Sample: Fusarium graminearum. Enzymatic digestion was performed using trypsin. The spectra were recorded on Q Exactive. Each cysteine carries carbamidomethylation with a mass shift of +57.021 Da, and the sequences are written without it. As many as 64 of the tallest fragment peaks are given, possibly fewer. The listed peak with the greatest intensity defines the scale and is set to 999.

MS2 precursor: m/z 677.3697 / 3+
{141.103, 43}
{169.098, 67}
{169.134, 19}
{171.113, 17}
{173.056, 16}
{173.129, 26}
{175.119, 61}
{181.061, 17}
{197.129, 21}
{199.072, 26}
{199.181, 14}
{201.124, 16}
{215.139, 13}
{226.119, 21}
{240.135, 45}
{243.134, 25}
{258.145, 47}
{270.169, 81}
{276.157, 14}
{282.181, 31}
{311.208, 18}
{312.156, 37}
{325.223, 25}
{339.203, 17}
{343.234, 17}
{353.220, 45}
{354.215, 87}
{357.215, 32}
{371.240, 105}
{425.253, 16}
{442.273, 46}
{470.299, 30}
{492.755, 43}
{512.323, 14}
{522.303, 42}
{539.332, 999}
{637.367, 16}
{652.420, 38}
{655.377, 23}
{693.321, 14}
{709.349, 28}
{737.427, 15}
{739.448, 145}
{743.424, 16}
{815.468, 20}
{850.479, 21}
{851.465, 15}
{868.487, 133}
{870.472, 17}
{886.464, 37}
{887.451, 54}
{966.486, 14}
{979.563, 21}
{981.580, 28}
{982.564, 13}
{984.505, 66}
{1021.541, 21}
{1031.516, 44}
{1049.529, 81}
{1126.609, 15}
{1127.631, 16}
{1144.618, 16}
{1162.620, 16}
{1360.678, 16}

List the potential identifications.
LGSLVGQSSGYIESLPAPVR
Confidence: high
Alternatives: none

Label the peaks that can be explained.
internal PA-CO: 141.103
internal PA: 169.098
internal PV-CO: 169.134
b(2)+: 171.113
internal SL-CO: 173.129
y(1)+: 175.119
internal PV: 197.129
internal SL: 201.124
internal IE-CO: 215.139
b(3)-H2O+: 240.135
internal IE: 243.134
b(3)+: 258.145
y(5)++: 270.169
internal LPA: 282.181
b(4)-H2O+: 353.220
y(3)-NH3+: 354.215
internal GSLV: 357.215
y(3)+: 371.240
y(4)-NH3+: 425.253
b(5)+: 470.299
y(5)-NH3+: 522.303
y(5)+: 539.332
b(7)-H2O+: 637.367
y(6)+: 652.420
b(7)+: 655.377
y(7)+: 739.448
y(8)-H2O+: 850.479
y(8)-NH3+: 851.465
y(8)+: 868.487
b(10)+: 886.464
y(9)+: 981.580
a(11)+: 1021.541
b(11)-H2O+: 1031.516
b(11)+: 1049.529
b(12)+: 1162.620
b(14)-H2O+: 1360.678
Looks chimeric with: KLVGNPQLEFVAAPALAPPTAQVDEK/4 at m/z 676.62, with y(2)+ 276.157, b(5)+ 512.323, b(7)+ 737.427, y(8)+ 887.451, b(9)+ 979.563, y(9)+ 984.505